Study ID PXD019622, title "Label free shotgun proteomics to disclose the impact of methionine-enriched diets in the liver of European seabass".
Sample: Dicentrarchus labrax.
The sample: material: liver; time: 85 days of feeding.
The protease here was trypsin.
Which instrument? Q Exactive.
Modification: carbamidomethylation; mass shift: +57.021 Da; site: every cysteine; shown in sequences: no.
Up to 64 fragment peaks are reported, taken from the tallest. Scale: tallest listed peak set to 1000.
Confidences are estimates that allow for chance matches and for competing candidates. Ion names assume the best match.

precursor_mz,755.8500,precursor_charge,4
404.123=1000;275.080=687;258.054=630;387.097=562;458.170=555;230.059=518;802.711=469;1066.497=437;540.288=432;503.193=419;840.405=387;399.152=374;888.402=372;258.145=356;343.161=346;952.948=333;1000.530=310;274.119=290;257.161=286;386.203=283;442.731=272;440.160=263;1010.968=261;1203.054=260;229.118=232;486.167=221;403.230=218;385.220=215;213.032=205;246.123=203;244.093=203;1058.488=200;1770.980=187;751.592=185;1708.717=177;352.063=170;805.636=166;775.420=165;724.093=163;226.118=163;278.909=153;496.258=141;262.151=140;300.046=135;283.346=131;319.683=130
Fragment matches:
m/z 403.230: y3
m/z 540.288: y4
m/z 888.402: y14²⁺
m/z 1066.497: y17²⁺
m/z 1203.054: y19²⁺
m/z 275.080: b2
m/z 404.123: b3
m/z 503.193: b4
m/z 257.161: y2-H2O
m/z 258.145: y2-NH3
m/z 385.220: y3-H2O
m/z 386.203: y3-NH3
m/z 258.054: b2-NH3
m/z 387.097: b3-NH3
m/z 486.167: b4-NH3
m/z 751.592: p-NH3⁴⁺
m/z 229.118: internal EV
m/z 244.093: internal NE
m/z 246.123: internal SW-CO
m/z 274.119: internal SW
m/z 343.161: internal NEV
Possible peptides:
* CNEVISWLDKNQTAERDEYEHQQK (90%)
Chemical formula: C127H194N38O46S | Calculated monoisotopic mass: 3019.3730 Da | Error: -0.7 ppm | Intensity explained: 56% | Order not fixed by the main ion series: C1-N2, S6-W7, L8-K10, N11-E20, Q22-K24